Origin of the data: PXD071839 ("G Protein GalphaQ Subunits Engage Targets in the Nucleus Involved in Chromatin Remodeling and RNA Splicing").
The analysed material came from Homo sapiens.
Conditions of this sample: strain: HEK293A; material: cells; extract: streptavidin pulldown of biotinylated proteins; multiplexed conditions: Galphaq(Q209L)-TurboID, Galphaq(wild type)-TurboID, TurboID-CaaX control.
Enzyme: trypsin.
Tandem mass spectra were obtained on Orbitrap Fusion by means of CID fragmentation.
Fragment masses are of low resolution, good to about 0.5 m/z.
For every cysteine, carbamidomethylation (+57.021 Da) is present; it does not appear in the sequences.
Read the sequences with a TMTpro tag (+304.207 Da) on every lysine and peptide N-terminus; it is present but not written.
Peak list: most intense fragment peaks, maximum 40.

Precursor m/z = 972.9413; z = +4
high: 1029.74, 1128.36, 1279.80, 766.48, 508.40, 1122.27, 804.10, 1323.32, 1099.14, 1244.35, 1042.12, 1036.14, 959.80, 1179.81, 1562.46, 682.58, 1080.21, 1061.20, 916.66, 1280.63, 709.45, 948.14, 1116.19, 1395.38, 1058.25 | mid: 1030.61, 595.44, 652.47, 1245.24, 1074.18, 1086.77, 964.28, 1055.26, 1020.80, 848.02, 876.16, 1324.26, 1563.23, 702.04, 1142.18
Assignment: none found
Neutral mass: 3887.736 Da